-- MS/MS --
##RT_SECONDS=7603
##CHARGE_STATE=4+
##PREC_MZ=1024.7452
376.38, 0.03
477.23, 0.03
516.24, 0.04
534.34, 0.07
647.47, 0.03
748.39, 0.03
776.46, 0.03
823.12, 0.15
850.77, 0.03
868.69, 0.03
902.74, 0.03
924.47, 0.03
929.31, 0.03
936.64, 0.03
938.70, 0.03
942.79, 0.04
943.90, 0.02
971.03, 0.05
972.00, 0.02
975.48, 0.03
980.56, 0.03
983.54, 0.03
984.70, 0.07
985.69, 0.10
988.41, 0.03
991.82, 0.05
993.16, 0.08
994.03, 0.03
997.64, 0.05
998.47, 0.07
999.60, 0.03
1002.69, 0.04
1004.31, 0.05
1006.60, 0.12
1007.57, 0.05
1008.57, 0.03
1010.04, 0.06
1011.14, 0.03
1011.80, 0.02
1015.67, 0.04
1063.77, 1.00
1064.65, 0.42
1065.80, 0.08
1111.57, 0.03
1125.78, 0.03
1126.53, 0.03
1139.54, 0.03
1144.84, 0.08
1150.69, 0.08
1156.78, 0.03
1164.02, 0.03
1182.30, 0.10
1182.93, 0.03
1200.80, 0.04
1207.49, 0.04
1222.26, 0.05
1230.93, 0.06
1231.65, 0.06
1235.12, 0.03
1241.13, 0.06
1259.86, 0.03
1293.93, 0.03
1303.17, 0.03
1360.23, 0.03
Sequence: [TMT6plex]-SDSSEGFLQLPHQDSQDSSSVGSNSLEDGQTLGTK[TMT6plex]
Estimated probability: 0.99
Mods: a TMT 6/10/11-plex tag on the N-terminus and a TMT 6/10/11-plex tag on K35; Elemental formula: C164[13C]8H273N45[15N]2O68; Precursor error: -1.0 ppm; Bond coverage: 8 of 34; Protein: Girdin (CCDC88A, Q3V6T2); Location: 1425-1459; Protein's organism: Homo sapiens; Order not fixed by the main ion series: S1-D17, S18-S23, S25-Q30
What each peak is: 376.38 (y1) | 477.23 (y2) | 534.34 (y3) | 647.47 (y4) | 748.39 (y5) | 998.47 (y18^2) | 1303.17 (b23^2) | 1360.23 (b24^2)

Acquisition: Sampled organism(s): Homo sapiens. Cleaved with trypsin. For these measurements the instrument was Orbitrap Fusion and fragmentation was done by CID. Fragment m/z values are accurate only to about 0.5.